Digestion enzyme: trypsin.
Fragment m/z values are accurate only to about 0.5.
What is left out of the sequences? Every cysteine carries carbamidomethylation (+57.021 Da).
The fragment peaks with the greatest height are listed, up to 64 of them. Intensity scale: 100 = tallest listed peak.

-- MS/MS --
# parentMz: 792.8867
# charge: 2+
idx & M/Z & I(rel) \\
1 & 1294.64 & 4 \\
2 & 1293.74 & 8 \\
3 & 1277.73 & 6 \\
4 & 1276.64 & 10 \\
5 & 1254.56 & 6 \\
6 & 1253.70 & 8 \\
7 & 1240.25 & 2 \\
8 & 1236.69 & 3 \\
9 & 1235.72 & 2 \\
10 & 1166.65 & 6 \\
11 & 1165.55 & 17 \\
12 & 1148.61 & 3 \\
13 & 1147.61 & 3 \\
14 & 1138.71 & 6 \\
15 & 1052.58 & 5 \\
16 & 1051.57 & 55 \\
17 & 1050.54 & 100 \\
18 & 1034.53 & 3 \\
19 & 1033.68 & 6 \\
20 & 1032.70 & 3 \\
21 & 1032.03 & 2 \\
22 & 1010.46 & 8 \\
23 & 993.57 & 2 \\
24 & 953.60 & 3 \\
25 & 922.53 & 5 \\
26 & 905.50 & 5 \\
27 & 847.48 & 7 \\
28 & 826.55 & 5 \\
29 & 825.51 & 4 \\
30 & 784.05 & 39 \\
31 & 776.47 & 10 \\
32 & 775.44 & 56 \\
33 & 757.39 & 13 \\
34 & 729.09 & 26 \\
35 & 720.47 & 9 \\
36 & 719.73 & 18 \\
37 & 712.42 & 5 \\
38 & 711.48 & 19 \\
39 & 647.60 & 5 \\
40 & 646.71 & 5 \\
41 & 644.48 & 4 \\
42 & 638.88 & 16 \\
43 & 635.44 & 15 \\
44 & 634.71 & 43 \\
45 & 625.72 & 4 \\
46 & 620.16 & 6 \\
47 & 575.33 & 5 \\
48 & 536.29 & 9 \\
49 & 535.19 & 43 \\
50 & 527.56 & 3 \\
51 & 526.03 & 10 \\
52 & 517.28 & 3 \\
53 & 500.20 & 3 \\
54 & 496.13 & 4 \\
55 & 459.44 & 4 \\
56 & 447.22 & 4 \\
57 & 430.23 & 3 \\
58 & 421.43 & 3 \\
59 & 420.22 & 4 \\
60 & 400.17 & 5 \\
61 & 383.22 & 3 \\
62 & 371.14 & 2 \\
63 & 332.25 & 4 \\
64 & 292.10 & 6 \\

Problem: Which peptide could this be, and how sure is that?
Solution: YKQDPQSYKDNAK
P(correct): 99%

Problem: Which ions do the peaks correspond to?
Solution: 1050.54 -> y(9), 1051.57 -> y(9) isotope, 535.19 -> b(4), 784.05 -> p-H2O 2+, 711.48 -> y(12) 2+, 1165.55 -> y(10), 526.03 -> y(9) 2+, 1276.64 -> y(11)-NH3, 536.29 -> b(4) isotope, 1293.74 -> y(11), 1010.46 -> b(8), 1253.70 -> b(10), 847.48 -> b(7), 1138.71 -> b(9), 1166.65 -> y(10) isotope, 1277.73 -> y(11)-NH3 isotope, 292.10 -> b(2), 1254.56 -> b(10) isotope, 575.33 -> y(5), 332.25 -> y(3), 1294.64 -> y(11) isotope, 420.22 -> b(3), 825.51 -> y(7), 447.22 -> y(4), 1236.69 -> b(10)-NH3, 1032.70 -> y(9)-H2O, 1148.61 -> y(10)-NH3, 1147.61 -> y(10)-H2O, 517.28 -> b(4)-H2O, 430.23 -> y(4)-NH3, 953.60 -> y(8), 1235.72 -> b(10)-H2O, 993.57 -> b(8)-NH3